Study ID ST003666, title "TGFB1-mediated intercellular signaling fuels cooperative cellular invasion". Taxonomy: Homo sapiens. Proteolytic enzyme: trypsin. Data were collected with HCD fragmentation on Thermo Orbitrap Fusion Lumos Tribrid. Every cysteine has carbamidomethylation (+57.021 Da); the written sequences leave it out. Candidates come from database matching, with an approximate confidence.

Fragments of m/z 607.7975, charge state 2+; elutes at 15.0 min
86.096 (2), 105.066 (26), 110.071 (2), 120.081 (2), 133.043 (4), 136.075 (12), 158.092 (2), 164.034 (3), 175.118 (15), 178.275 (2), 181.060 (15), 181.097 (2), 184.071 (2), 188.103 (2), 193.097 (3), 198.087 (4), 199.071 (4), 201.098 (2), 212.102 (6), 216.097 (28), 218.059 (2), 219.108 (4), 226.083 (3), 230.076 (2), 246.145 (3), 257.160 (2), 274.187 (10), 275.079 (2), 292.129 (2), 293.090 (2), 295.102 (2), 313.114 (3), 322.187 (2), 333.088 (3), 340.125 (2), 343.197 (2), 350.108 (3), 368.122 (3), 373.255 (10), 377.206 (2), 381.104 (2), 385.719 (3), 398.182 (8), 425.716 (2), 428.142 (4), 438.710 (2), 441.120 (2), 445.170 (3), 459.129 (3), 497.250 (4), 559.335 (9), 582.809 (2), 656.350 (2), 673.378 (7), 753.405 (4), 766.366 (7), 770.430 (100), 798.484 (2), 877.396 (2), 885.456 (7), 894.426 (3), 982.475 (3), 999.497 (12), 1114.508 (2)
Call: SQNDPNWVVR
Confidence: 99%
Modifications: none; Chemical formula: C52H79N17O17; Theoretical neutral mass: 1213.5840 Da; Matched intensity: 65%; Bonds covered: 8 of 9; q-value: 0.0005; Protein: Thrombospondin-1 (THBS1, P07996); Measured neutral mass: 1213.580 Da; Residues the ladder does not order: S1-Q2
Identified fragments: y1 +R 175.118 | y2 +V 274.187 | y3 +V 373.255 | y4 +W 559.335 | y5 +N 673.378 | y6 +P 770.430 | y6 2+ 385.719 | y7 +D 885.456 | y8 +N 999.497 | b2 +SQ 216.097 | b4 +ND 445.170 | y1-NH3 158.092 | y2-NH3 257.160 | y5-NH3 656.350 | y6-NH3 753.405 | y6-NH3 2+ 377.206 | y8-NH3 982.475 | b2-H2O 198.087 | b2-NH3 199.071 | b3-NH3 313.114 | b4-NH3 428.142 | a2 188.103 | int PN 212.102 | int ND 230.076 | int PNW 398.182 | int PNWV 497.250